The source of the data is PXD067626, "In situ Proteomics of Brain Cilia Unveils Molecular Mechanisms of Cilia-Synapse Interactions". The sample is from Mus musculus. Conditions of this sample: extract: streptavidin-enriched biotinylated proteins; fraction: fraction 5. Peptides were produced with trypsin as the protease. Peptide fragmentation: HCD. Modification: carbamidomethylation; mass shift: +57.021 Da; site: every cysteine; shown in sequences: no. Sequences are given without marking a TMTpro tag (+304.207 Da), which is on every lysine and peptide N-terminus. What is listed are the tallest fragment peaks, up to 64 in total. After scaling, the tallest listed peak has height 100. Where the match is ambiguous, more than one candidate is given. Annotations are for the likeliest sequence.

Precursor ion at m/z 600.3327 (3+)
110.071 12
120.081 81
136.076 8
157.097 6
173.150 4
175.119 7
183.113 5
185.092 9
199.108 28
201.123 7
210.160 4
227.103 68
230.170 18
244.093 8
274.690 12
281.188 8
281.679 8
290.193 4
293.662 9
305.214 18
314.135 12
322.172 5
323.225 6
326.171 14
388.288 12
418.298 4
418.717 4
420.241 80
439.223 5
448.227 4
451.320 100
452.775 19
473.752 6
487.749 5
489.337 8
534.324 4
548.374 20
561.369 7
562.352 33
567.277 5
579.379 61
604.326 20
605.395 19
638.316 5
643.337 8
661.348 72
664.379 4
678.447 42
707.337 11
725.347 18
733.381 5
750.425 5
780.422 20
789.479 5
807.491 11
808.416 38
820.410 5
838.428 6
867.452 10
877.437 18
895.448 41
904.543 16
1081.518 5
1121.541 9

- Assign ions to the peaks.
  - 274.690: y2++
- 305.214: intact tag
- 451.320: y1
- 548.374: y2
- 567.277: b2
- 605.395: y3
- 638.316: b3
- 661.348: b4-CH4SO
- 707.337: b4-H2O
- 725.347: b4
- 838.428: b5
- 1081.518: b7

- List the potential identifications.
  M(+15.99)DASIQDLGPK (prob. 0.95)

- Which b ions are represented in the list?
  b2, b3, b4, b5 and b7.

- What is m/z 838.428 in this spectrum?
  m/z 838.428: b5, the first 5 residues (MDASI), charge 1+.